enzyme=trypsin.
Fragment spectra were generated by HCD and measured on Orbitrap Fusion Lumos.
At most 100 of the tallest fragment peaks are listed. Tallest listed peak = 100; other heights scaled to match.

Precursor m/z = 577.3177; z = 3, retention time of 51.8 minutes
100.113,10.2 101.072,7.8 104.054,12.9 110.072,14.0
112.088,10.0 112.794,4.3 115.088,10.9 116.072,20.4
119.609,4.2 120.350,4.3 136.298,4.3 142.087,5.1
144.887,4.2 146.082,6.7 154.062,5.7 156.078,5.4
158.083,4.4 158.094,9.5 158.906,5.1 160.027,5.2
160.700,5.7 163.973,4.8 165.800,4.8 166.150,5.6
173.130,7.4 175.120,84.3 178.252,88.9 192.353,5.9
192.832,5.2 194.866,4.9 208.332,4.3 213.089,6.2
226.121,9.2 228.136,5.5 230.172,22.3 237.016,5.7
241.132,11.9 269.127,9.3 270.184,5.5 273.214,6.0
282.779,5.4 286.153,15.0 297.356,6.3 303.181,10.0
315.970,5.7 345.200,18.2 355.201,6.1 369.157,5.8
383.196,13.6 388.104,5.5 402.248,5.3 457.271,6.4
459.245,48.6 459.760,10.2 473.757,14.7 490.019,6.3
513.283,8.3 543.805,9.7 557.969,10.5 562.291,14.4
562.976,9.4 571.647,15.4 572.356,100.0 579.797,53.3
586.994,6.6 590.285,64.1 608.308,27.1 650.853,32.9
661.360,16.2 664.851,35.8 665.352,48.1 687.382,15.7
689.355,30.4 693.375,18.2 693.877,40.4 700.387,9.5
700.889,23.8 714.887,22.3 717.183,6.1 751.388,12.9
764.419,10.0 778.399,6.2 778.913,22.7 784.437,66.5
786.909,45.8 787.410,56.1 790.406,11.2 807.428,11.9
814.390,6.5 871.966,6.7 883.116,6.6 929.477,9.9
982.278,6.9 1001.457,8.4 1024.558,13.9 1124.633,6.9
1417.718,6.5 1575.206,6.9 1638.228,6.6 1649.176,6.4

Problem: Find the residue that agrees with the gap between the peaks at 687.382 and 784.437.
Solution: Measured gap 97.055 versus residue mass 97.053: a match to proline (P).

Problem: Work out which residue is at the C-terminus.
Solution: R, that is, arginine.

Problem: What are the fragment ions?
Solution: 175.120 = y1+ +R; 303.181 = y2+ +Q; 402.248 = y3+ +V; 572.356 = y5+ +GL; 687.382 = y6+ +D; 784.437 = y7+ +P; 693.375 = y12++; 345.200 = b1+ +[TMT6plex]-D; 459.245 = b2+ +N; 590.285 = b3+ +M; 689.355 = b4+ +V; 790.406 = b5+ +T; 473.757 = b6++ +R; 579.797 = b8++ +PD; 608.308 = b9++ +G; 664.851 = b10++ +L; 158.094 = y1-NH3+; 286.153 = y2-NH3+; 1024.558 = y9-NH3+; 929.477 = b6-NH3+; 513.283 = b7-H2O++; 562.291 = a3+; 661.360 = a4+; 571.647 = p-NH3+++; 213.089 = int. PD; 228.136 = int. VQ; 270.184 = int. GLV; 383.196 = int. PDGL; 101.072 = immonium Q; 104.054 = immonium M; 112.088 = immonium R-NH3; 230.172 = intact tag; 665.352 = b10++ isotope

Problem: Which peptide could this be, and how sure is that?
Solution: {"[TMT6plex]-DNMVTRPDGLVQR": "almost certain"}

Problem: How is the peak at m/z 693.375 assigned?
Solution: m/z 693.375 represents y12++, namely the last 12 residues (NMVTRPDGLVQR), charge 2+.

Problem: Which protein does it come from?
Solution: Protein translocase subunit SecA (secA, Q24MT3), residues 186 to 198.

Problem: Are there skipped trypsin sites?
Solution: The peptide contains none.